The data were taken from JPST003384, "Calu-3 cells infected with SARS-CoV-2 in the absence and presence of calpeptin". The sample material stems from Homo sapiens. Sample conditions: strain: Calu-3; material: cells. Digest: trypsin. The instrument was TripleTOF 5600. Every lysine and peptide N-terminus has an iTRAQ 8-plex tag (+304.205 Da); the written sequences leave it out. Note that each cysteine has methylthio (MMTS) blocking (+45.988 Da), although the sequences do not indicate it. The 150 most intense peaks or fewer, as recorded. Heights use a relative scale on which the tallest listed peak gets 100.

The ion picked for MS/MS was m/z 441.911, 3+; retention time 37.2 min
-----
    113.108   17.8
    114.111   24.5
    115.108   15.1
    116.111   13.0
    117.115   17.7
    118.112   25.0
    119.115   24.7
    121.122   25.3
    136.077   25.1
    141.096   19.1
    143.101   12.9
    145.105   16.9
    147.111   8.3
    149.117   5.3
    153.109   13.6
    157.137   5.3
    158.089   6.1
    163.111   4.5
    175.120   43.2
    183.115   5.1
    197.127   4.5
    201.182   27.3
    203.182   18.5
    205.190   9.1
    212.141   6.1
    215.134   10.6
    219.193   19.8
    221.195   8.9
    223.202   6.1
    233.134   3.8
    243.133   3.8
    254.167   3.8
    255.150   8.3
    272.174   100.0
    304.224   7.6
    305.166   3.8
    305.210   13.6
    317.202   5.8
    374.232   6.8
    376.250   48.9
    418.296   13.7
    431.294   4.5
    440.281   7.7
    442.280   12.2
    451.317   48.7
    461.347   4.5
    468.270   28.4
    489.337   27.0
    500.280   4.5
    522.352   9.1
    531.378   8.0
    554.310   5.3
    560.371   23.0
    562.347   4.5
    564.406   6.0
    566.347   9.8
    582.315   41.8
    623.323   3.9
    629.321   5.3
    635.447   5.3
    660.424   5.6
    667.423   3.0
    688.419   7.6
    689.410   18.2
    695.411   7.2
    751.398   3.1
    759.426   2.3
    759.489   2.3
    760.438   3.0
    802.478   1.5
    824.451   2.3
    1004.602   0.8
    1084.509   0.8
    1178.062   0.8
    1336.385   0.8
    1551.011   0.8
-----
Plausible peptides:
#1 YNIELDPR, probability 98%
Formula: C52[13C]7H94N15[15N]O18
Order not fixed by the main ion series: L5-D6
Ions assigned: y2 = 272.174 | y1 = 175.120 | b2 = 582.315 | b1 = 468.270 | reporter ion = 121.122 | immonium Y = 136.077 | reporter ion = 118.112 | reporter ion = 119.115 | reporter ion = 114.111 | reporter ion = 113.108 | reporter ion = 117.115 | reporter ion = 115.108 | tag ion = 305.210 | reporter ion = 116.111 | y2-NH3 = 255.150 | a1 = 440.281 | b3 = 695.411 | y5 = 629.321 | y4 = 500.280 | b4 = 824.451